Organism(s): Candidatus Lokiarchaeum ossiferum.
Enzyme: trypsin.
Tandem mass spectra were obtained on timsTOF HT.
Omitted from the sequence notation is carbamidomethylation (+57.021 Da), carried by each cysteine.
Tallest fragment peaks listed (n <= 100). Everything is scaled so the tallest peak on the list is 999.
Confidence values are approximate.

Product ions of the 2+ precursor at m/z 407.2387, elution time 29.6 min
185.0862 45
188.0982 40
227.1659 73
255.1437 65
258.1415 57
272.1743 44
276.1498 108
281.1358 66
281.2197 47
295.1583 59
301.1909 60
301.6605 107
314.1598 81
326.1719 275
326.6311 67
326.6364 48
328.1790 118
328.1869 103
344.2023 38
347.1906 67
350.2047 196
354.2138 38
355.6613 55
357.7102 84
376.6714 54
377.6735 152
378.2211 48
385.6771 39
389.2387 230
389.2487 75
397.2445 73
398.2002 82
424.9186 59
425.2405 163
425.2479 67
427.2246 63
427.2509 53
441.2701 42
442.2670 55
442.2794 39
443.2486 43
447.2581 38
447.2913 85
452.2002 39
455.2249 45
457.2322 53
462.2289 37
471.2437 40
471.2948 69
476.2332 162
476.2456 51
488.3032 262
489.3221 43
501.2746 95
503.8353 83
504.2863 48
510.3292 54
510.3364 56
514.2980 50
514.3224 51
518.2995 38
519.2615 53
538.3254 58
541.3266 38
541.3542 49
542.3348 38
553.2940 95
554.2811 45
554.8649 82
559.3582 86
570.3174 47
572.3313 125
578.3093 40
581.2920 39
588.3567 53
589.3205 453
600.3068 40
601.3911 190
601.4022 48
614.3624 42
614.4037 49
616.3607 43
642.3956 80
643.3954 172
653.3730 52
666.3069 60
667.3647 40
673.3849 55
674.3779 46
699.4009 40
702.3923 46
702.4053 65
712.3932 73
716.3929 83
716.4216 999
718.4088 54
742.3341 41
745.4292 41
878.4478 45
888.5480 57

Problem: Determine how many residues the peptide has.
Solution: Residue count: 7.

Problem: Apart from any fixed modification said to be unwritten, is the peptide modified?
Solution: None.

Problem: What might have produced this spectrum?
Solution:
#1 PDIVLEK | 98%

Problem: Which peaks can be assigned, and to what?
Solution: 389.2387 = y3, 488.3032 = y4, 601.3911 = y5, 716.4216 = y6, 326.1719 = b3, 425.2405 = b4, 538.3254 = b5, 667.3647 = b6, 258.1415 = y2-H2O, 699.4009 = y6-NH3, 350.2047 = y6-NH3++, 397.2445 = a4, 510.3292 = a5, 328.1869 = int(DIV), 441.2701 = int(DIVL)

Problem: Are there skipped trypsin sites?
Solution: Missed sites: 0.

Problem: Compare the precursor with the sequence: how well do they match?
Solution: Compared with the calculated m/z (407.2395), the error amounts to -1.9 ppm.

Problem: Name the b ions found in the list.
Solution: b3, b4, b5 and b6.

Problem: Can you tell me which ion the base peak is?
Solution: Ion y6 is the peak at m/z 716.4216: the last 6 residues (DIVLEK), charge 1+.